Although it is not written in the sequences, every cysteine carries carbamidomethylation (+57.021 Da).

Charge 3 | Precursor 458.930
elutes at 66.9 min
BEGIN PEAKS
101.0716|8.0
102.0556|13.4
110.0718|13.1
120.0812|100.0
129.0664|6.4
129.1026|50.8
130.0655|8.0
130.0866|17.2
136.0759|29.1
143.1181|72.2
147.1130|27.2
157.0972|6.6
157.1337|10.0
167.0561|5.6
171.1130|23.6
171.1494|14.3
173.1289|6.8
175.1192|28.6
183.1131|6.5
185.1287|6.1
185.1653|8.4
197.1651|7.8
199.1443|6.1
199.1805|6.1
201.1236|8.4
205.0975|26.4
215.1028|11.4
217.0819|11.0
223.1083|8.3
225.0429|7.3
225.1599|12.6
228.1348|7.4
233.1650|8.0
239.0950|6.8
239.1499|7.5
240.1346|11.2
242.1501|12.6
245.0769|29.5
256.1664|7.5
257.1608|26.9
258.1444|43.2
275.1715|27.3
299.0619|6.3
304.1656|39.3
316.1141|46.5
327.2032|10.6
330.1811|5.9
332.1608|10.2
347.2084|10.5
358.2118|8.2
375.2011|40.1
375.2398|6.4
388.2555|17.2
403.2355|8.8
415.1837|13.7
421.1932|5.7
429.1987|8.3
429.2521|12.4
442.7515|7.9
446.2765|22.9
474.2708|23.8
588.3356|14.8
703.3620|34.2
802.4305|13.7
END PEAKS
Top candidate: AVFGVVVDEAIQK, very likely, 90%
Molecular formula: C63H103N15O19
Calculated mass: 1373.7555 Da
Share of listed intensity explained: 75%
Bond coverage: 9 of 12
Source protein: Cysteine sulfinic acid decarboxylase (CSAD, Q9Y600)
Precursor neutral mass: 1373.768 Da
Matched peaks: 101.0716 (imm Q), 102.0556 (imm E), 120.0812 (imm F), 129.1026 (y1-H2O), 130.0866 (y1-NH3), 143.1181 (a2), 147.1130 (y1), 157.0972 (internal GV), 157.1337 (internal AI-CO), 171.1130 (b2), 171.1494 (internal VV-CO), 185.1287 (internal AI), 199.1443 (internal VV), 205.0975 (internal FG), 215.1028 (internal VD), 217.0819 (internal DE-CO), 242.1501 (internal IQ), 245.0769 (internal DE), 256.1664 (internal GVV), 257.1608 (y2-H2O), 258.1444 (y2-NH3), 275.1715 (y2), 304.1656 (internal VFG), 316.1141 (internal DEA), 347.2084 (a4), 375.2011 (b4), 388.2555 (y3), 403.2355 (internal VFGV), 415.1837 (internal VDEA), 429.1987 (internal DEAI), 446.2765 (a5), 474.2708 (b5), 588.3356 (y5), 703.3620 (y6), 802.4305 (y7)

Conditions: Sample from Homo sapiens. Conditions of this sample: material: breast tumor biopsy tissue; clinical group: breast adenocarcinoma. Proteins were digested with trypsin. MS2 fragmentation method: HCD.